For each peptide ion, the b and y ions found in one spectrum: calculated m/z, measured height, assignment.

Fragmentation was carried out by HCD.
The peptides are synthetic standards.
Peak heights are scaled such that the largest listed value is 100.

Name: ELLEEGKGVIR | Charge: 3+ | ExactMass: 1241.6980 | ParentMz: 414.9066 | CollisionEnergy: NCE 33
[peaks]
175.119 [50] y1
243.134 [71] b2
286.698 [15] y5++
288.203 [44] y2
315.208 [65] y6++
379.730 [59] y7++
387.271 [21] y3
500.793 [100] y9++
557.335 [3] y10++
572.388 [18] y5
629.409 [91] y6
758.452 [62] y7
887.495 [21] y8

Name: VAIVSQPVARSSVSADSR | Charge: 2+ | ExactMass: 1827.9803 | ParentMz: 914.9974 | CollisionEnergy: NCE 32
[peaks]
171.113 [6] b2
175.119 [10] y1
262.151 [100] y2
284.197 [12] b3
377.178 [2] y3
383.265 [4] b4
535.247 [2] y5
598.356 [2] b6
616.323 [5] y12++
680.352 [3] y13++
721.348 [2] y7
723.868 [2] y14++
773.403 [3] y15++
808.380 [5] y8
1021.615 [2] b10
1231.639 [1] y12
1294.748 [2] b13
1452.817 [2] b15
1567.844 [68] b16
1654.876 [2] b17

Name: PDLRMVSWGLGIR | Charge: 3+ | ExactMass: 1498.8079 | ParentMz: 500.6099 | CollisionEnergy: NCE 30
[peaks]
175.119 [10] y1
213.087 [7] b2
229.658 [3] y4++
241.640 [5] b4++
288.203 [2] y2
307.160 [12] b5++
345.224 [41] y3
351.208 [3] y6++
356.694 [11] b6++
400.210 [14] b7++
458.309 [21] y4
482.272 [4] b4
493.250 [5] b8++
515.330 [100] y5
521.761 [3] b9++
587.829 [5] y10++
613.313 [9] b5
644.371 [49] y11++
701.409 [25] y6
701.885 [74] y12++
712.381 [14] b6
788.441 [21] y7
799.413 [27] b7
887.510 [2] y8
985.492 [3] b8
1018.550 [2] y9
1042.514 [9] b9

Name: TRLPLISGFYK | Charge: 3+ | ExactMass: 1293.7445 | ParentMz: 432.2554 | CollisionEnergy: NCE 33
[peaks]
147.113 [15] y1
186.124 [3] b3++
234.650 [5] b4++
258.156 [15] b2
291.192 [1] b5++
301.153 [1] y5++
310.176 [32] y2
371.240 [67] b3
457.245 [8] y3
468.293 [5] b4
514.266 [17] y4
581.377 [100] b5
601.298 [60] y5
694.461 [6] b6
714.382 [15] y6

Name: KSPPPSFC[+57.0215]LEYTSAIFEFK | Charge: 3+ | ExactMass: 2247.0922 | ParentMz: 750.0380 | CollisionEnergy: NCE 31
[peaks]
147.113 [29] y1
157.097 [11] b3++
216.134 [24] b2
294.181 [53] y2
313.187 [12] b3
410.240 [5] b4
423.224 [24] y3
451.215 [18] b8++
507.758 [15] b9++
570.292 [71] y4
572.279 [18] b10++
594.325 [14] b6
653.810 [5] b11++
683.376 [36] y5
704.334 [11] b12++
741.393 [33] b7
754.413 [41] y6
841.445 [93] y7
901.424 [35] b8
942.493 [100] y8
968.464 [6] y16++
1014.508 [15] b9
1016.990 [5] y17++
1105.556 [73] y9
1143.550 [31] b10
1234.599 [34] y10
1347.683 [7] y11